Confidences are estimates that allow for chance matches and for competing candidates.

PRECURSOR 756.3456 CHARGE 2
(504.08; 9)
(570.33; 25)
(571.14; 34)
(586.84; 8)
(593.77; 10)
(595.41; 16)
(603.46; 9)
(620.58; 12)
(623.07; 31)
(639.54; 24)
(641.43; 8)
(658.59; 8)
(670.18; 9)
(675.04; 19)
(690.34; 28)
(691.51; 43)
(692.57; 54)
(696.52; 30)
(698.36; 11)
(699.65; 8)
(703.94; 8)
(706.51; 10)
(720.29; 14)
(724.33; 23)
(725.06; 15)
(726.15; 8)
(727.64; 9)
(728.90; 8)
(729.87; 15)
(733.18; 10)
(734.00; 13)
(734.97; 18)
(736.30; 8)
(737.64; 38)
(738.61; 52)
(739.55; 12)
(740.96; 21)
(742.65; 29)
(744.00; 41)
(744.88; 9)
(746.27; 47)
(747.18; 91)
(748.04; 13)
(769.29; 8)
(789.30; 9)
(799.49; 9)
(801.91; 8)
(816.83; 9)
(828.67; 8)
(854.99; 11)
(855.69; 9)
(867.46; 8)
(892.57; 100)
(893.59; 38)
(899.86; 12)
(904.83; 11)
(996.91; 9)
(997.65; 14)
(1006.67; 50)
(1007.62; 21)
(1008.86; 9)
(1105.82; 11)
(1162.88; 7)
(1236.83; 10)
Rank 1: YAN[Deamidated]GVNPVTGM[Oxidation]DTR (very likely)
Modifications: deamidation on N3 and oxidation on M11
Molecular formula: C62H98N18O24S
Monoisotopic mass: 1510.6722 Da
Mass error: +2.9 ppm
Share of listed intensity explained: 36%
Order not fixed by the main ion series: P7-V8, G10-D12, T13-R14
Identified fragments: y(5) (595.41), y(6) (696.52), y(8) (892.57), y(9) (1006.67), y(9)++ (504.08), y(10) (1105.82), y(11) (1162.88), y(12)++ (639.54), y(13)++ (675.04), b(6) (620.58), b(12) (1236.83), b(6)-NH3 (603.46), b(7)-H2O (699.65), b(8)-NH3 (799.49), precursor-H2O++ (747.18), y(8) isotope (893.59), y(9) isotope (1007.62)

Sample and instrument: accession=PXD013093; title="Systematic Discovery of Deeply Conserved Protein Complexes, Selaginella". The sample was obtained from Selaginella moellendorffii. Experimental condition: run type: fraction series; material: green tissue; extract: native protein extract, size exclusion chromatography; fraction: SEC fraction 26. Protease: trypsin. The mass spectrometer used for acquisition was Orbitrap Fusion Lumos. Fragment masses are of low resolution, good to about 0.5 m/z.